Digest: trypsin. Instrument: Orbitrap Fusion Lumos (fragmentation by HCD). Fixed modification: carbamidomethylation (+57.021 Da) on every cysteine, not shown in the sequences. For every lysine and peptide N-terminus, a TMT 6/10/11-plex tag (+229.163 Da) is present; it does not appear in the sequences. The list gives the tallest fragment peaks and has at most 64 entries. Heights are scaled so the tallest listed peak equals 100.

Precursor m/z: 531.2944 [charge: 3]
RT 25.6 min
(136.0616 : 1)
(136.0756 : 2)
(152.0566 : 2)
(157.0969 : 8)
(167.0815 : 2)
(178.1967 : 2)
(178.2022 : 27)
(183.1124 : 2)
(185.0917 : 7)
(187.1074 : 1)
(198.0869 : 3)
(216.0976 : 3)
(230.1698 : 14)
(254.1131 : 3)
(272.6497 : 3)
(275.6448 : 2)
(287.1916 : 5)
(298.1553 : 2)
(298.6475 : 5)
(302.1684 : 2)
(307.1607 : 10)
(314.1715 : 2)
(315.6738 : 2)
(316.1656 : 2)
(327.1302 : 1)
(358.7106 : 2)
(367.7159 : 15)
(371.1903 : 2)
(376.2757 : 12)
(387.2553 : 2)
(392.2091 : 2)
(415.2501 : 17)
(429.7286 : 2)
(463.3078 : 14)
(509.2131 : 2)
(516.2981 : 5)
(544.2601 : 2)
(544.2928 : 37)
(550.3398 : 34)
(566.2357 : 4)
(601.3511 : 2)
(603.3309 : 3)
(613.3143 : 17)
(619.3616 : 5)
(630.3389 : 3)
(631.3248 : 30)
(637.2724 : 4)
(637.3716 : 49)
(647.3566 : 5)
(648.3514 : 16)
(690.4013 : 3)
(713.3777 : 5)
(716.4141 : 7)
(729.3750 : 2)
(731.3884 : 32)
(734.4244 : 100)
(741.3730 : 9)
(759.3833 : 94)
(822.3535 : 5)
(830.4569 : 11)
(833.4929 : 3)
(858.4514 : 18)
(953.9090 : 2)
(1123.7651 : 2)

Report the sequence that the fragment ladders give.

The precursor m/z of 531.2944 at charge 3+ translates to a neutral mass of 1590.861 Da.

y series, C-terminal residue first, counted from water plus a proton (19.018):
y1 376.2757: +357.2579 = K(+229.16)
y2 463.3078: +87.0321 = S
y3 550.3398: +87.0320 = S
y4 637.3716: +87.0318 = S
y5 734.4244: +97.0528 = P
y6 833.4929: +99.0685 = V
Final y -> MH+: 758.38 = an open gap

The b series goes from the N-terminus, and its starting value is a proton (1.007):
b1 287.1916: +286.1843 = G with the terminal +229.16
b2 415.2501: +128.0585 = Q
b3 544.2928: +129.0427 = E
b4 631.3248: +87.0320 = S
b5 759.3833: +128.0585 = Q
b6 858.4514: +99.0681 = V

The matched sequence, GQESQVPSSSK, has a theoretical mass of 1590.862 Da.

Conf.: high, 99%
Annotation: internal PS-CO = 157.10 | internal PS-H2O = 167.08 | internal PS = 185.09 | internal SQ-H2O = 198.09 | internal SQ = 216.10 | whole tag = 230.17 | b1 = 287.19 | y5-H2O²⁺ = 358.71 | y5²⁺ = 367.72 | internal VPSS = 371.19 | y1 = 376.28 | a2 = 387.26 | b2 = 415.25 | y2 = 463.31 | a3 = 516.30 | b3 = 544.29 | y3 = 550.34 | a4 = 603.33 | b4-H2O = 613.31 | y4-H2O = 619.36 | b4 = 631.32 | y4 = 637.37 | y5-H2O = 716.41 | a5 = 731.39 | y5 = 734.42 | b5-H2O = 741.37 | b5 = 759.38 | a6 = 830.46 | y6 = 833.49 | b6 = 858.45